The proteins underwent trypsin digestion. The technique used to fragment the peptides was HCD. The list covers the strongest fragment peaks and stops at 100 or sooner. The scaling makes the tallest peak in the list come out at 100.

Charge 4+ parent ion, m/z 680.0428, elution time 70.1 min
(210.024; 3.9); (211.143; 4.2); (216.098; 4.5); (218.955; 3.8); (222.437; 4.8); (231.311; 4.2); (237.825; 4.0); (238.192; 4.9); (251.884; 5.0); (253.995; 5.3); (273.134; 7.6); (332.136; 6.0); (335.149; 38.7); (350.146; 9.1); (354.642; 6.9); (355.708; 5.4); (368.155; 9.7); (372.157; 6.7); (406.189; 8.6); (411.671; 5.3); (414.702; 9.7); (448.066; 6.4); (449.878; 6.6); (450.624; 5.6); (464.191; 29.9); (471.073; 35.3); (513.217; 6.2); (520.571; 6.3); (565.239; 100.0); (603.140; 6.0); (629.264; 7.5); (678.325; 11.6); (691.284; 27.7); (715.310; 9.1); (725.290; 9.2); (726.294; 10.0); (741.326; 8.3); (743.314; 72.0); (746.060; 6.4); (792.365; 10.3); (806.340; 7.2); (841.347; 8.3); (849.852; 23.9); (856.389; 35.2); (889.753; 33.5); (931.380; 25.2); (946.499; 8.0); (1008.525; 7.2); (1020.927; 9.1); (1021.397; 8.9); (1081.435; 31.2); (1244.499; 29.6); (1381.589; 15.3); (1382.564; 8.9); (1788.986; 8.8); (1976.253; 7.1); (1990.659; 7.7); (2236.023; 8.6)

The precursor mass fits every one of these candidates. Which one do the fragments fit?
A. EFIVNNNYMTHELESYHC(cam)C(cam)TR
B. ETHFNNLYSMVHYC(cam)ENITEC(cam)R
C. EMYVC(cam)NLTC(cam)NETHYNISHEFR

Answer: B
Series b and y, matched ions: 0 for A, 16 for B and 0 for C.

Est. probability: 0.99
Identified fragments: 335.149 -> y(2) | 464.191 -> y(3) | 565.239 -> y(4) | 678.325 -> y(5) | 792.365 -> y(6) | 1081.435 -> y(8) | 1244.499 -> y(9) | 691.284 -> y(10)++ | 806.340 -> y(12)++ | 849.852 -> y(13)++ | 931.380 -> y(14)++ | 368.155 -> b(3) | 629.264 -> b(5) | 743.314 -> b(6) | 372.157 -> b(6)++ | 856.389 -> b(7) | 841.347 -> y(13)-NH3++ | 350.146 -> b(3)-H2O | 725.290 -> b(6)-H2O | 715.310 -> a(6) | 513.217 -> internal HFNN